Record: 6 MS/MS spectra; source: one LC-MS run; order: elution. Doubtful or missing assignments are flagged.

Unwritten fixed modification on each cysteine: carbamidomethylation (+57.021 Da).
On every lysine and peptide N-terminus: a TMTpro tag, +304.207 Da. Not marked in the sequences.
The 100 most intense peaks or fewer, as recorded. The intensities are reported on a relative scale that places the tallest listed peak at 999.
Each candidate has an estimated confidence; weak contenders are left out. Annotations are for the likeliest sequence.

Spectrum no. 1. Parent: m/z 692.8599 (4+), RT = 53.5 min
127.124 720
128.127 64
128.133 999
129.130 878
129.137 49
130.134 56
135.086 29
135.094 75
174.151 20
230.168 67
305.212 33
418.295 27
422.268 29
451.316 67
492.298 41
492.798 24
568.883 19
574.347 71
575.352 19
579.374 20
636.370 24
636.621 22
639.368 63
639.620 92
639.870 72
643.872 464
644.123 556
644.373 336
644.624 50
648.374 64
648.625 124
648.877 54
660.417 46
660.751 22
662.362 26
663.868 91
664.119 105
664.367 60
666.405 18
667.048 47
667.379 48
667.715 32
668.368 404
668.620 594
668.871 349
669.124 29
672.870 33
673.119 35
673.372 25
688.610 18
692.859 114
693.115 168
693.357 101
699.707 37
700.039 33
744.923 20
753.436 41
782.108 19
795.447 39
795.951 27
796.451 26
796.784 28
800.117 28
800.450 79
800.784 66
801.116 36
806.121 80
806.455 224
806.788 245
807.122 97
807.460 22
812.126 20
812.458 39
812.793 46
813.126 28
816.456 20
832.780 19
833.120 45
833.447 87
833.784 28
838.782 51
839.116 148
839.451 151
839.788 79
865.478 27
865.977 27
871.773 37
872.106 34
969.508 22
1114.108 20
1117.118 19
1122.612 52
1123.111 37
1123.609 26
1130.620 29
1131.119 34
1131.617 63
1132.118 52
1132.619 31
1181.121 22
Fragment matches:
- y1 +K, 451.316
- y2 +Q, 579.374
- y3 +S, 666.405
- y4 +S, 753.436
- y6 +SE, 969.508
- y8 2+ +SK, 744.923
- y9 2+ +T, 795.447
- y13 3+, 699.707
- b1 +L, 418.295
- y11-H3PO4 2+, 865.478
- b3-H3PO4, 574.347
- b5-H3PO4 2+, 422.268
- parent-H3PO4 4+, 668.368
- parent-NH3 4+, 688.610
- parent 4+, 692.859
- whole tag, 305.212
- reporter ion, 127.124
- reporter ion, 128.127
- reporter ion, 128.133
- reporter ion, 129.130
- reporter ion, 129.137
- reporter ion, 130.134
- b3-H3PO4 isotope, 575.352
- parent-H3PO4 4+ isotope, 668.620
- parent-H3PO4 4+ 2nd isotope, 668.871
- parent-H3PO4 4+ 3rd isotope, 669.124
- parent 4+ isotope, 693.115
- y13 3+ isotope, 700.039
- y9 2+ isotope, 795.951
- y9 2+ 2nd isotope, 796.451
- y11-H3PO4 2+ isotope, 865.977
Peptide: LSS[Phospho]LRAS[Phospho]TSKSESSQK (confidence 50%) or LS[Phospho]SLRAS[Phospho]TSKSESSQK (confidence 45%)
The fragments leave the site open.

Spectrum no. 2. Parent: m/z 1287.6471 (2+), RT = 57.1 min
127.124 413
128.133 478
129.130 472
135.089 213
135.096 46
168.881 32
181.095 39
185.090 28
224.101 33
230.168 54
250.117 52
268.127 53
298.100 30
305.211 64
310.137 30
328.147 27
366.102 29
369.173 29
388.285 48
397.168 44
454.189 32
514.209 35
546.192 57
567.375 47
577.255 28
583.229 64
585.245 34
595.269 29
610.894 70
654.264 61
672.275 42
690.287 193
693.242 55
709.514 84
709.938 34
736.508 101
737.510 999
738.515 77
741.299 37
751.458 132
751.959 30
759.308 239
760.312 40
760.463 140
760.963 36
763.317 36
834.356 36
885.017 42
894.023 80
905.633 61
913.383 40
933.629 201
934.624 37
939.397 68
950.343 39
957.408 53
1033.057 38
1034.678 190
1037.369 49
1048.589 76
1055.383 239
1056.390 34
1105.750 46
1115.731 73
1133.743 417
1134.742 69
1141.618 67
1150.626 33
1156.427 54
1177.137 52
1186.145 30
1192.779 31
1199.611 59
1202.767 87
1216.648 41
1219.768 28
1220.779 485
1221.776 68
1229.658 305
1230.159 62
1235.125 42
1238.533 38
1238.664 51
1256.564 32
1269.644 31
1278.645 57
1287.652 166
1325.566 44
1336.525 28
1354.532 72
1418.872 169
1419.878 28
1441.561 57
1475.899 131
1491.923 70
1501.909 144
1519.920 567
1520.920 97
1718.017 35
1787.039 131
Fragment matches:
- y7, 690.287
- y10 +PTS[Phospho], 1055.383
- y11 +T, 1156.427
- y13 +PT, 1354.532
- y14 +S, 1441.561
- b1 +K, 737.510
- b3 +PV, 933.629
- b4 +T, 1034.678
- b5 +V, 1133.743
- b6 +S, 1220.779
- b8 +PT, 1418.872
- b9 +T, 1519.920
- b9 2+, 760.463
- b11 +PT, 1718.017
- b17 2+, 1199.611
- b18 2+ +A, 1235.125
- y7-H2O, 672.275
- y8-H3PO4, 759.308
- y10-H3PO4, 957.408
- y10-H2O, 1037.369
- y13-H2O, 1336.525
- b5-H2O, 1115.731
- b6-H2O, 1202.767
- b9-H2O, 1501.909
- b9-H2O 2+, 751.458
- b12-H3PO4, 1787.039
- b12-H3PO4 2+, 894.023
- b14-H2O 2+, 1033.057
- b17-H3PO4 2+, 1150.626
- b18-H3PO4 2+, 1186.145
- a1, 709.514
- a3, 905.633
- a5, 1105.750
- a6, 1192.779
- a9, 1491.923
- parent-H3PO4 2+, 1238.664
- parent-H2O 2+, 1278.645
- parent 2+, 1287.652
- int SP, 185.090
- int PTE-H2O, 310.137
- int PTE, 328.147
- int PTS[Phospho], 366.102
- int PTEGE, 514.209
- int PTEGEA, 585.245
- int PTS[Phospho]PTE, 693.242
- whole tag, 305.211
- reporter ion, 127.124
- reporter ion, 128.133
- reporter ion, 129.130
- b1 isotope, 738.515
- b9-H2O 2+ isotope, 751.959
- y8-H3PO4 isotope, 760.312
- b9 2+ isotope, 760.963
- b3 isotope, 934.624
- y10 isotope, 1056.390
- b5 isotope, 1134.742
- b6 isotope, 1221.776
- b8 isotope, 1419.878
- b9 isotope, 1520.920
Peptide: KPVTVSPTTPTS[Phospho]PTEGEAS (confidence 99%)

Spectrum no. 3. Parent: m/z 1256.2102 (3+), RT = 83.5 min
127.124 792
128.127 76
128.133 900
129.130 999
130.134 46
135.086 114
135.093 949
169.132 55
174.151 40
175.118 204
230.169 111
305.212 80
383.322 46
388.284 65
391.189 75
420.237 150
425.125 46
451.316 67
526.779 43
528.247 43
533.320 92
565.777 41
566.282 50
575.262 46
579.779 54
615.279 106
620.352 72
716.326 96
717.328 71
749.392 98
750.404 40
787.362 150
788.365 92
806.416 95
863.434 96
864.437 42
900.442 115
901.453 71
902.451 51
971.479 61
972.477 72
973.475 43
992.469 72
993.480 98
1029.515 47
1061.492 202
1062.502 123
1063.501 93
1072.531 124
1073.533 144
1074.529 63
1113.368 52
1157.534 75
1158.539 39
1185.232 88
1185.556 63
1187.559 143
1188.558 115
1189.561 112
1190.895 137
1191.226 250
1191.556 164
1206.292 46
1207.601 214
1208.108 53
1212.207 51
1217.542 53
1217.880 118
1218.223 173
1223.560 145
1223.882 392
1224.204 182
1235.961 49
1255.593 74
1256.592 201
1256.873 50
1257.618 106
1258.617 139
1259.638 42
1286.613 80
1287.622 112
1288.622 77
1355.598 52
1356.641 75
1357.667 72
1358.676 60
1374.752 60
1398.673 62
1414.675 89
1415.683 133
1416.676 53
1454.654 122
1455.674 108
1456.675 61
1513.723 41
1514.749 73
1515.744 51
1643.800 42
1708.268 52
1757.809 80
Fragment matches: no assignments
Peptide: none found

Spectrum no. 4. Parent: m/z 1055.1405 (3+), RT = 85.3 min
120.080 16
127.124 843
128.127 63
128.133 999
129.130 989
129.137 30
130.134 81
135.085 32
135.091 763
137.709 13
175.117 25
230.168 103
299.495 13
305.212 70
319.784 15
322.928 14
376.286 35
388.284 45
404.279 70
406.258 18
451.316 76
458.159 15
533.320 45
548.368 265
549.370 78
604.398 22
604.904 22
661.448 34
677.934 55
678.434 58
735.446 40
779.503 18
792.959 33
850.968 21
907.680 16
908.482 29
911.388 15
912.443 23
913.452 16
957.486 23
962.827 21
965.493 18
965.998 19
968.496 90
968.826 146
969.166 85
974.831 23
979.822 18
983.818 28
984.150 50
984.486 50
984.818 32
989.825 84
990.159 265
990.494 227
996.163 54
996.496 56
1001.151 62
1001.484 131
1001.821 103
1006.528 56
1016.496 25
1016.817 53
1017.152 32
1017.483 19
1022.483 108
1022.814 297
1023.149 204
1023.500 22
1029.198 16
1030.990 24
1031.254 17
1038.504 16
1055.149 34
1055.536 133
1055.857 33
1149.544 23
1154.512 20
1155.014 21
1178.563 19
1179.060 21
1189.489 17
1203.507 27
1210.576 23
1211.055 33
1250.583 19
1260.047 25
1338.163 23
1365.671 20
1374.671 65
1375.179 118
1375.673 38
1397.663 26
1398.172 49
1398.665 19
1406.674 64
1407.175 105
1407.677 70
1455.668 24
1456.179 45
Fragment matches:
- y1 +K, 451.316
- y2 +P, 548.368
- y3 +L, 661.448
- y5 2+ +NK, 604.398
- y6 2+ +F, 677.934
- y7 2+ +D, 735.446
- y8 2+ +D, 792.959
- y11 2+ +DDD, 965.493
- b1 +V, 404.279
- b2 +E, 533.320
- b5-H3PO4, 912.443
- a1, 376.286
- parent-H3PO4 3+, 1022.483
- parent 3+, 1055.149
- immonium F, 120.080
- whole tag, 305.212
- reporter ion, 127.124
- reporter ion, 128.127
- reporter ion, 128.133
- reporter ion, 129.130
- reporter ion, 129.137
- reporter ion, 130.134
- y2 isotope, 549.370
- y5 2+ isotope, 604.904
- y6 2+ isotope, 678.434
- b5-H3PO4 isotope, 913.452
- y11 2+ isotope, 965.998
- parent-H3PO4 3+ isotope, 1022.814
- parent-H3PO4 3+ 2nd isotope, 1023.149
Peptide: VEM[Oxidation]YS[Phospho]GS[Phospho]DDDDDFNKLPK (confidence 85%) or VEM[Oxidation]Y[Phospho]S[Phospho]GSDDDDDFNKLPK (confidence 10%) or VEM[Oxidation]Y[Phospho]SGS[Phospho]DDDDDFNKLPK (confidence 5%)
The fragments leave the site open.

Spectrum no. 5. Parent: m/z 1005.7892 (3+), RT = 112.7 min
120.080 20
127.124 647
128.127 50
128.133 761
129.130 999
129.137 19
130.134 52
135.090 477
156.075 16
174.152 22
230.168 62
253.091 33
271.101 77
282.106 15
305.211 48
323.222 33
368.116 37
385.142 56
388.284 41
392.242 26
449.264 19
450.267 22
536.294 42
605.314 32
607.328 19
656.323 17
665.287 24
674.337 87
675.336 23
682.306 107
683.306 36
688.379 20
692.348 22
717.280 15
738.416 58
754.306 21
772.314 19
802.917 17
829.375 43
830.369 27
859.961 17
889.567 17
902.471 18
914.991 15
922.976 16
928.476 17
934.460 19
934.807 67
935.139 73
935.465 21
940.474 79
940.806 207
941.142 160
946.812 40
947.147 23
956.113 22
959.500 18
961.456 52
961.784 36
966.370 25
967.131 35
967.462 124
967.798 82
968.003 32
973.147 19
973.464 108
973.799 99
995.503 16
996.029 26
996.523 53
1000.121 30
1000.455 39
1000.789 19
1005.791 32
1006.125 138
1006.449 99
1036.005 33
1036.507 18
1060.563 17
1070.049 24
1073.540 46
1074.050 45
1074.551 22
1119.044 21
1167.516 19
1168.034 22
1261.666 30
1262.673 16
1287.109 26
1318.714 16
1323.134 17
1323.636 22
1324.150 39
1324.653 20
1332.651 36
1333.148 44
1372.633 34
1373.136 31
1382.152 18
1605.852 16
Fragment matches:
- y2 +HD, 271.101
- y3 +N, 385.142
- y6 +PSI, 682.306
- y7 +F, 829.375
- y8 +K, 1261.666
- y11 2+ +TEL, 802.917
- y16 2+, 1073.540
- b1 +S, 392.242
- b2 +G, 449.264
- b3 +S, 536.294
- y2-H2O, 253.091
- y3-NH3, 368.116
- y6-NH3, 665.287
- b4-H3PO4, 605.314
- b5-H3PO4, 772.314
- parent-NH3 3+, 1000.121
- parent 3+, 1005.791
- immonium F, 120.080
- whole tag, 305.211
- reporter ion, 127.124
- reporter ion, 128.127
- reporter ion, 128.133
- reporter ion, 129.130
- reporter ion, 129.137
- reporter ion, 130.134
- y6 isotope, 683.306
- parent-NH3 3+ isotope, 1000.455
- parent-NH3 3+ 2nd isotope, 1000.789
- y16 2+ isotope, 1074.050
- y16 2+ 2nd isotope, 1074.551
- y8 isotope, 1262.673
Peptide: SGSS[Phospho]S[Phospho]PDSEITELKFPSINHD (confidence 85%) or SGSSS[Phospho]PDS[Phospho]EITELKFPSINHD (confidence 5%)
The fragments leave the site open.

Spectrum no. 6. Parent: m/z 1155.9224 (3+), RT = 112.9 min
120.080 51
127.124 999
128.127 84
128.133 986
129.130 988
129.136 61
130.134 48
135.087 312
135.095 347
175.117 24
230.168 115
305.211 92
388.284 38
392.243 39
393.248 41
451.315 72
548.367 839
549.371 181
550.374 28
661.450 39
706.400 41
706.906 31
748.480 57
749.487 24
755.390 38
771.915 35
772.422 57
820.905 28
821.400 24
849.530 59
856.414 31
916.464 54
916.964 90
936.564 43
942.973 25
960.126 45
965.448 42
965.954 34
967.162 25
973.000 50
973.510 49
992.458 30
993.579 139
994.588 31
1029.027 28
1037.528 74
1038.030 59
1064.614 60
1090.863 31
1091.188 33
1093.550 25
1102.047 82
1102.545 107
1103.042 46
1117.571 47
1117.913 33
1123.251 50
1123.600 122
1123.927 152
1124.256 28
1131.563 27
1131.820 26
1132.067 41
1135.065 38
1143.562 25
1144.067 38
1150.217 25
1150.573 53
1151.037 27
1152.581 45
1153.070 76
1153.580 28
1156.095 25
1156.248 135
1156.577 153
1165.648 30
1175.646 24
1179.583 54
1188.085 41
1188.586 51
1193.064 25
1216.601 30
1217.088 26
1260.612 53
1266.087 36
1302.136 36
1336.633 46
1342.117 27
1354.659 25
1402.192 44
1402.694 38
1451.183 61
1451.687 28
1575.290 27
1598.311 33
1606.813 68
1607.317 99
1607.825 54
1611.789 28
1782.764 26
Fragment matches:
- y1 +K, 451.315
- y2 +P, 548.367
- y3 +I, 661.450
- y4 +S, 748.480
- y5 +T, 849.530
- y6 +S, 936.564
- y7 +G, 993.579
- y8 +A, 1064.614
- y9 +T, 1165.648
- b1 +S, 392.243
- b7 2+, 755.390
- b8 2+ +M, 820.905
- b11 2+ +SSD, 965.448
- b14 2+ +LEE, 1151.037
- b7-H3PO4 2+, 706.400
- b8-H3PO4 2+, 771.915
- b11-H3PO4 2+, 916.464
- b12-H3PO4 2+, 973.000
- b13-H3PO4 2+, 1037.528
- b14-H3PO4 2+, 1102.047
- b15-H3PO4 2+, 1152.581
- b16-H3PO4 2+, 1188.085
- b17-H3PO4 2+, 1216.601
- b21-NH3 2+, 1451.183
- parent-H3PO4 3+, 1123.251
- immonium F, 120.080
- whole tag, 305.211
- reporter ion, 127.124
- reporter ion, 128.127
- reporter ion, 128.133
- reporter ion, 129.130
- reporter ion, 129.136
- reporter ion, 130.134
- y2 isotope, 549.371
- y2 2nd isotope, 550.374
- b7-H3PO4 2+ isotope, 706.906
- y4 isotope, 749.487
- b8-H3PO4 2+ isotope, 772.422
- b8 2+ isotope, 821.400
- b11-H3PO4 2+ isotope, 916.964
- b11 2+ isotope, 965.954
- b12-H3PO4 2+ isotope, 973.510
- y7 isotope, 994.588
- b13-H3PO4 2+ isotope, 1038.030
- b14-H3PO4 2+ isotope, 1102.545
- b14-H3PO4 2+ 2nd isotope, 1103.042
- b16-H3PO4 2+ isotope, 1188.586
- b21-NH3 2+ isotope, 1451.687
Peptide: SFS[Phospho]KEELMSSDLEETAGSTSIPK (confidence 95%) or S[Phospho]FSKEELMSSDLEETAGSTSIPK (confidence 5%)
The fragments leave the site open.

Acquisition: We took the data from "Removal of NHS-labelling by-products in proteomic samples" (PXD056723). The study's record names Homo sapiens and Bos taurus. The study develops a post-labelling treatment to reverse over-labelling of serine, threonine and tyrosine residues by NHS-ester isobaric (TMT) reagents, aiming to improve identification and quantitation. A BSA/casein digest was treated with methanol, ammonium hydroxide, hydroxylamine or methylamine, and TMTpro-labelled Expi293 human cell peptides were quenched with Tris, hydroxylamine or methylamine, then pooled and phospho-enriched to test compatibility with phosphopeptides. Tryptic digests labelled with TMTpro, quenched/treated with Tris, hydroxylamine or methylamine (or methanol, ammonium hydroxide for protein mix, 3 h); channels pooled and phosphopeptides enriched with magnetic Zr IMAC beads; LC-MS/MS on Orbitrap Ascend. Sample conditions: strain: Expi293; material: cell line tryptic peptides; treatment: pooled quench conditions; extract: phosphopeptide enriched (Zr IMAC); pooled channels: Tris, hydroxylamine, methylamine quench. Proteins were subjected to digestion with trypsin. Precursors were fragmented using HCD; instrument: Orbitrap Ascend.